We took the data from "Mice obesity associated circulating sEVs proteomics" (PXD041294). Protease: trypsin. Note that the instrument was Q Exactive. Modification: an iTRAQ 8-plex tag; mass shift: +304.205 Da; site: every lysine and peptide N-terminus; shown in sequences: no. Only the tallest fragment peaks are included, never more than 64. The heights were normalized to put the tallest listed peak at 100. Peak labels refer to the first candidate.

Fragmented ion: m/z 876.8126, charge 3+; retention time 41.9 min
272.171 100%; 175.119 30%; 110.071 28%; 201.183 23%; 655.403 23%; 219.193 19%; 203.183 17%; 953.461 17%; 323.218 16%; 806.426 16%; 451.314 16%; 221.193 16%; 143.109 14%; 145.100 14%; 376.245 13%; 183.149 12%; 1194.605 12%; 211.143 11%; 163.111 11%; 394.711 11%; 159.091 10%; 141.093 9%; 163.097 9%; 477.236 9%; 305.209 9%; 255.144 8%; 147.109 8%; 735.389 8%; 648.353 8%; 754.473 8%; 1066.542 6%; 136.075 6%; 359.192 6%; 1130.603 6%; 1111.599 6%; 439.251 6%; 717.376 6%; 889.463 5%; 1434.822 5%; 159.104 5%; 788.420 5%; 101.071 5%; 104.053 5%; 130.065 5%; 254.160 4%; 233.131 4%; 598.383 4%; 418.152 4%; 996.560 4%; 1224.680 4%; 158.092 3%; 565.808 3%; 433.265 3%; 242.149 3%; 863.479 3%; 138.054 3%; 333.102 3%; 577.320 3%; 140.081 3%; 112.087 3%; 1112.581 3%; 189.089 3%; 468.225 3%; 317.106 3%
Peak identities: y1 = 451.314, y2 = 598.383, y3 = 655.403, y4 = 754.473, y6 = 996.560, y7 = 1111.599, y8 = 1224.680, y10 = 1434.822, b1 = 376.245, b2 = 433.265, b4 = 577.320, b5 = 648.353, b6 = 735.389, b7 = 806.426, b8 = 953.461, b9 = 1066.542, b10 = 1194.605, b6-H2O = 717.376, b7-H2O = 788.420, b8-CH4SO = 889.463, b10-CH4SO = 1130.603, int. PLLD = 439.251, imm(Q) = 101.071, imm(M) = 104.053, intact tag = 305.209
Putative peptide: AGGSASAM(+15.99)LQPLLDNQVGFK
Match confidence: very strong
Mods: oxidation on M8
Theoretical neutral mass: 2627.4202 Da
Explained intensity: 31%
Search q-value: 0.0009
Residues the ladder does not order: G3-S4, P11-L12, N15-Q16